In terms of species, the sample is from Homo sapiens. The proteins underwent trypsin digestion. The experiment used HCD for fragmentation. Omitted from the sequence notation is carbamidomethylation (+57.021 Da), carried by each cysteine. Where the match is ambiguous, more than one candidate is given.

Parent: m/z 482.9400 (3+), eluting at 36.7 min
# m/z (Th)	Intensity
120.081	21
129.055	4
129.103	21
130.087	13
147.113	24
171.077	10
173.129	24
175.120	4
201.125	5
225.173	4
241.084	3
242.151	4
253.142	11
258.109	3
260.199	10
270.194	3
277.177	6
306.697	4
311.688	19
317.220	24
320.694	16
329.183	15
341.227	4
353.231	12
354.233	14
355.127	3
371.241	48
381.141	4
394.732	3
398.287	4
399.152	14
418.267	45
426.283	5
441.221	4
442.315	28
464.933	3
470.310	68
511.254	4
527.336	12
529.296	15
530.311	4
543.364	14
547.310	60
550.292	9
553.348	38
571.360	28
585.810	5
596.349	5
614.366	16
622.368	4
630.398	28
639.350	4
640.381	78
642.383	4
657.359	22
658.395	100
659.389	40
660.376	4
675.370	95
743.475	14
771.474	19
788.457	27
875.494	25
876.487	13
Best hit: RLTVTSLQETGLK as its M+1 isotope
Match confidence: 90%
Modified residues: none | Chemical formula: C62H112N18O21 | Monoisotopic mass: 1444.8249 Da | Bonds covered: 11 of 12 | Taxon: Homo sapiens
Matched peaks: 129.103 y1-H2O, 130.087 y1-NH3, 147.113 y1, 201.125 y4-NH3²⁺, 242.151 int(LQ), 258.109 int(QE), 260.199 y2, 270.194 b2, 277.177 b5-H2O²⁺, 317.220 y3, 320.694 b6-H2O²⁺, 329.183 y6-H2O²⁺, 353.231 b3-H2O, 371.241 b3, 394.732 y7²⁺, 418.267 y4, 442.315 a4, 470.310 b4, 529.296 y5-H2O, 543.364 a5, 547.310 y5, 553.348 b5-H2O, 571.360 b5, 630.398 a6, 640.381 b6-H2O, 657.359 y6-H2O, 658.395 b6, 675.370 y6, 771.474 b7, 788.457 y7, 875.494 y8